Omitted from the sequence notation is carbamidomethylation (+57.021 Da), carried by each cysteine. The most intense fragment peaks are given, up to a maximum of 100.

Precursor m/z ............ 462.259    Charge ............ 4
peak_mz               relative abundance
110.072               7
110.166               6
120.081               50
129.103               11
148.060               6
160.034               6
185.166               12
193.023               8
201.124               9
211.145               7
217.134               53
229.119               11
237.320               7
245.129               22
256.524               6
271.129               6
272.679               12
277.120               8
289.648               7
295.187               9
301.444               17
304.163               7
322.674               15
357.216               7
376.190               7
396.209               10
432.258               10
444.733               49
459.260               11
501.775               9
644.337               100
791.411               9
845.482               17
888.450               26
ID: LKDLFEVIPFPDKER - 99%
Modifications: none; Measured neutral mass: 1845.007 Da; Residues whose order the peaks leave open: L1-D3, L4-V7, P11-D12, E14-R15
Labelled peaks: 304.163 (y(2)), 432.258 (y(3)), 644.337 (y(5)), 322.674 (y(5)(2+)), 791.411 (y(6)), 396.209 (y(6)(2+)), 888.450 (y(7)), 444.733 (y(7)(2+)), 357.216 (b(3)), 845.482 (b(7)), 201.124 (internal DL-CO), 211.145 (internal IP), 217.134 (internal PF-CO), 229.119 (internal DL), 245.129 (internal PF), 277.120 (internal FE), 376.190 (internal DLF), 120.081 (imm F)

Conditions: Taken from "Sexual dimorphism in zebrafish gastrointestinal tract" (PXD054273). This one is from Danio rerio. The sample: material: gastrointestinal tract. The protein sample was treated with trypsin for digestion. Instrument: Q Exactive HF; fragmentation: HCD.